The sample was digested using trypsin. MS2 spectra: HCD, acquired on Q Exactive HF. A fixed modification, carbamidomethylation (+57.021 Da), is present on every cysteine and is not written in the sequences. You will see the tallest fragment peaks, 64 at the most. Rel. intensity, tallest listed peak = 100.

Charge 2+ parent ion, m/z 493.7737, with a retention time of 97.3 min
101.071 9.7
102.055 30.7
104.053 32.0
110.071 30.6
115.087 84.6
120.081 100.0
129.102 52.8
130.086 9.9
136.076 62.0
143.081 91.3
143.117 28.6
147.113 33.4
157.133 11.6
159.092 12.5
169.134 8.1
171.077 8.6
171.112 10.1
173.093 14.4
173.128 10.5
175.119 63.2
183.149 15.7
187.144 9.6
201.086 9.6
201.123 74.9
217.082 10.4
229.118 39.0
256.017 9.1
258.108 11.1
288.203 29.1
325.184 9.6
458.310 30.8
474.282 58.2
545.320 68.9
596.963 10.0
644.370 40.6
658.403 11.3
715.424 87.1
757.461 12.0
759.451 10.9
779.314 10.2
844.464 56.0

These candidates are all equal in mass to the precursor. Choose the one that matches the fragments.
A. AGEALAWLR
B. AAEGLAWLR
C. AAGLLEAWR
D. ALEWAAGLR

Pick B, AAEGLAWLR. b and y ions matched to peaks: 6 for A, 8 for B, 3 for C and 2 for D.

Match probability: 99%
Assigned peaks:
102.055 → imm(E)
115.087 → a2
143.081 → b2
143.117 → internal GL-28
159.092 → imm(W)
171.112 → internal GL
173.093 → internal AE-28
175.119 → y1
201.086 → internal AE
258.108 → internal AEG
288.203 → y2
474.282 → y3
545.320 → y4
658.403 → y5
715.424 → y6
844.464 → y7